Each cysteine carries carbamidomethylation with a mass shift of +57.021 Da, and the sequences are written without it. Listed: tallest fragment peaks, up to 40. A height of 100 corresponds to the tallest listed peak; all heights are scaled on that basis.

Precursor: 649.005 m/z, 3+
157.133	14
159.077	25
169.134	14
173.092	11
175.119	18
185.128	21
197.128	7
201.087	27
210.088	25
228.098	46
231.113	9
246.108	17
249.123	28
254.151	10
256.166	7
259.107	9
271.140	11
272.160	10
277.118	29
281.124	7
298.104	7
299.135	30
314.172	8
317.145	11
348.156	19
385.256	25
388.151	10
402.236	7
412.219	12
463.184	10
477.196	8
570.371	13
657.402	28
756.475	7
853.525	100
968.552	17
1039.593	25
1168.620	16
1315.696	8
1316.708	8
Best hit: ASSALAEFEADPVSGKPIR (99%)
Molecular formula: C85H137N23O29 | Matched intensity: 89% | Measured neutral mass: 1943.993 Da
Annotation:
157.133	14 (internal AL-CO)
159.077	25 (b2)
169.134	14 (internal PV-CO)
173.092	11 (internal AE-CO)
175.119	18 (y1)
185.128	21 (internal AL)
197.128	7 (internal PV)
201.087	27 (internal AE)
210.088	25 (?)
228.098	46 (b3-H2O)
231.113	9 (?)
246.108	17 (b3)
249.123	28 (internal EF-CO)
254.151	10 (internal SAL-H2O)
256.166	7 (internal ALA)
259.107	9 (internal EF-H2O)
271.140	11 (?)
272.160	10 (internal SAL)
277.118	29 (internal EF)
281.124	7 (?)
298.104	7 (?)
299.135	30 (b4-H2O)
314.172	8 (internal LAE)
317.145	11 (b4)
348.156	19 (internal AEF)
385.256	25 (y3)
388.151	10 (?)
402.236	7 (?)
412.219	12 (b5-H2O)
463.184	10 (internal FEAD)
477.196	8 (internal AEFE)
570.371	13 (y5)
657.402	28 (y6)
756.475	7 (y7)
853.525	100 (y8)
968.552	17 (y9)
1039.593	25 (y10)
1168.620	16 (y11)
1315.696	8 (y12)
1316.708	8 (y12 M+1)

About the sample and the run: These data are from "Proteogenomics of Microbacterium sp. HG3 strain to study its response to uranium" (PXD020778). Organism(s): Microbacterium sp. Enzyme used for proteolysis: trypsin. The measurements were made on Q Exactive HF.